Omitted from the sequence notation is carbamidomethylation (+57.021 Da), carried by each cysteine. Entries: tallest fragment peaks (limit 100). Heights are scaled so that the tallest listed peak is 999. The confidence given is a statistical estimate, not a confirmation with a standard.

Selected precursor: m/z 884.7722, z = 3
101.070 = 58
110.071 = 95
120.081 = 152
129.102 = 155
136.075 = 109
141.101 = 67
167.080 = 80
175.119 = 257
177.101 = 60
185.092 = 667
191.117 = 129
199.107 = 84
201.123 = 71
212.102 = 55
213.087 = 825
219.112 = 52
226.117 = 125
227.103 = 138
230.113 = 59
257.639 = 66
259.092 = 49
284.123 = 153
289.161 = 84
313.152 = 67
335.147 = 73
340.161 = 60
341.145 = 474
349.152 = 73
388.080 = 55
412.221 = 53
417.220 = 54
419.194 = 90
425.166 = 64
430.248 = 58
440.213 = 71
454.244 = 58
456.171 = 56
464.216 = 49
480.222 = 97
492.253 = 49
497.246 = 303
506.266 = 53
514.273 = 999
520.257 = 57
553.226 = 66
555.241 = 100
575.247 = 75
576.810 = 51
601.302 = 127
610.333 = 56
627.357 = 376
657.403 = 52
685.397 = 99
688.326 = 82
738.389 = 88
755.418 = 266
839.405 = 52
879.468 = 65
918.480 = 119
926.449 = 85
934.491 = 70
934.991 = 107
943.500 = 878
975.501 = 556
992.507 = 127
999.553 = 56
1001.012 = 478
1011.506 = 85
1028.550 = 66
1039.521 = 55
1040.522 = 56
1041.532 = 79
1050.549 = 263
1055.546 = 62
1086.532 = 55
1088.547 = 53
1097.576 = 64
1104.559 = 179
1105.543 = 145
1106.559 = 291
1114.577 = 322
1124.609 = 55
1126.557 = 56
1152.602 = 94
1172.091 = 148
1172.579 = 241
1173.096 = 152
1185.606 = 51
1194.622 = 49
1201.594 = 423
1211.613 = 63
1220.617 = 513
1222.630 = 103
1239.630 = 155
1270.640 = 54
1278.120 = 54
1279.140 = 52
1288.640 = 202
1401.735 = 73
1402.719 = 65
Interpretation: PDPDQVDGARSLLSPEGYQLPQNR
Certainty: 99%
Mass error: +0.3 ppm | Share of listed intensity explained: 71% | Bonds covered: 18 of 23 | Neutral mass: 2651.295 Da
Fragment annotation:
175.12: y1
289.16: y2
417.22: y3
514.27: y4
257.64: y4^2
627.36: y5
755.42: y6
918.48: y7
975.50: y8
1201.59: y10
601.30: y10^2
1288.64: y11
879.47: y15^2
943.50: y17^2
1001.01: y18^2
1050.55: y19^2
1114.58: y20^2
1172.09: y21^2
1220.62: y22^2
1278.12: y23^2
213.09: b2
425.17: b4
553.23: b5
839.41: b16^2
497.25: y4-NH3
610.33: y5-NH3
738.39: y6-NH3
1086.53: y9-H2O
934.49: y17-H2O^2
934.99: y17-NH3^2
992.51: y18-NH3^2
1041.53: y19-H2O^2
1211.61: y22-H2O^2
185.09: a2
199.11: internal-PE-CO
201.12: internal-SL
226.12: internal-PQ
227.10: internal-PE
284.12: internal-PEG
340.16: internal-PQN
341.15: internal-PDQ
349.15: internal-GYQ
440.21: internal-PDQV
456.17: internal-DPDQ
555.24: internal-PDQVD
575.25: internal-PEGYQ
688.33: internal-PEGYQL
101.07: imm(Q)
136.08: imm(Y)

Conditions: The fragments were produced by HCD. These are synthetic peptides, not a digest.